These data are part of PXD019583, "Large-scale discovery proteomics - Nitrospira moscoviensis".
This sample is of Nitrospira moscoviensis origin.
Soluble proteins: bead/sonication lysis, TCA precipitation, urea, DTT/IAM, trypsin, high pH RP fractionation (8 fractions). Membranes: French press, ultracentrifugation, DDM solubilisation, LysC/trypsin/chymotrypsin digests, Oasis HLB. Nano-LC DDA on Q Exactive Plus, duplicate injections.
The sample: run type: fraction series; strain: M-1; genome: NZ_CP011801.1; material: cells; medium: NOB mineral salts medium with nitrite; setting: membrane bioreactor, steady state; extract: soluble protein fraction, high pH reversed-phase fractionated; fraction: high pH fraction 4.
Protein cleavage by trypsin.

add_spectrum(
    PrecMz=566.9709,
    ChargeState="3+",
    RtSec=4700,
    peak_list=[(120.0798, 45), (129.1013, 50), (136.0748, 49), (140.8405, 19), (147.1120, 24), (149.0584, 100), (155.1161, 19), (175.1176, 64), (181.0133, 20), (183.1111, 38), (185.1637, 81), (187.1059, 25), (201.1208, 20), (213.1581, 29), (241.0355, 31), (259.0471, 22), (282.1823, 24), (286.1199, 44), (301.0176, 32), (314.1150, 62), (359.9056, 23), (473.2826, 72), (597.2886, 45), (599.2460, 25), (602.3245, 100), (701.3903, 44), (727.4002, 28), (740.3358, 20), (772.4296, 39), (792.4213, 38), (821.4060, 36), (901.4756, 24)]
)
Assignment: VIGEAGSIAEAVEAVQR
Probability correct: 99%
Modifications: none
Monoisotopic mass: 1697.8948 Da
Intensity explained: 37%
Bond coverage: 8 of 16
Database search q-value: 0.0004
Protein's organism: Nitrospira moscoviensis
Measured neutral mass: 1697.891 Da
Order not shown by the fragments: V1-I2, G3-I8, A14-Q16
Annotation:
| m/z | ion |
|---|---|
| 175.1176 | y1 |
| 473.2826 | y4 |
| 602.3245 | y5 |
| 701.3903 | y6 |
| 772.4296 | y7 |
| 901.4756 | y8 |
| 213.1581 | b2 |
| 727.4002 | b8 |
| 185.1637 | a2 |